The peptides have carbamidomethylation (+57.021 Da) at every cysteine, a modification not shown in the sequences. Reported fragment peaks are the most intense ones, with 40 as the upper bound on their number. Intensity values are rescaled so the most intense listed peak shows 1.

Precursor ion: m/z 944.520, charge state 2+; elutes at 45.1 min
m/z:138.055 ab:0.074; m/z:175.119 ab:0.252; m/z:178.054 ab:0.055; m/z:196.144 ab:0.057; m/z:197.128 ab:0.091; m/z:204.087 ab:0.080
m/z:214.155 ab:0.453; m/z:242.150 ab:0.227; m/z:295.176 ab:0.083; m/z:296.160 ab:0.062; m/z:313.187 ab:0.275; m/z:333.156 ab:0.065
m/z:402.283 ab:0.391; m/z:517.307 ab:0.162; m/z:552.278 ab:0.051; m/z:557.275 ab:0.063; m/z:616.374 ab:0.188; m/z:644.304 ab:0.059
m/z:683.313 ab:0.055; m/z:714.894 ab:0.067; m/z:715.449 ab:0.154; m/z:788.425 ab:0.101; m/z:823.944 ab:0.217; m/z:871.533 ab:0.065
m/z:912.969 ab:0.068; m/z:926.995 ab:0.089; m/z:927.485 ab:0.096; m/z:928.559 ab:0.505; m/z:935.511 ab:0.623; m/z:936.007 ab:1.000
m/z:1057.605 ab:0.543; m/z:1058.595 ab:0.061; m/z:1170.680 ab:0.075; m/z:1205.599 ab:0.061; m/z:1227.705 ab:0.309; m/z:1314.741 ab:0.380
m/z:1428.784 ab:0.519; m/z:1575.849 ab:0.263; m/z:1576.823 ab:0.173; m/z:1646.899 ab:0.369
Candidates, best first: {"QIAFNSGLEGGVVVDKVR": "99%"}
PTMs: none
Molecular formula: C83H138N24O26
Monoisotopic mass: 1887.0214 Da
What each peak is: y1 = 175.119; y3 = 402.283; y4 = 517.307; y5 = 616.374; y6 = 715.449; y8 = 871.533; y9 = 928.559; y10 = 1057.605; y11 = 1170.680; y12 = 1227.705; y13 = 1314.741; y14 = 1428.784; y14(2+) = 714.894; y15 = 1575.849; y15(2+) = 788.425; y16 = 1646.899; y16(2+) = 823.944; b2 = 242.150; b3 = 313.187; b3-18 = 295.176; b3-17 = 296.160; b5-17 = 557.275; b6-17 = 644.304; a2 = 214.155; precursor-18(2+) = 935.511; precursor-17(2+) = 936.007; int. AFN = 333.156

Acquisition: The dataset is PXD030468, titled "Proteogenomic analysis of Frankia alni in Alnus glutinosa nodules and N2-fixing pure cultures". Species of origin: Frankia alni. Conditions of this sample: strain: ACN14a. Peptides were generated by digestion with trypsin. Note that the instrument was Q Exactive HF.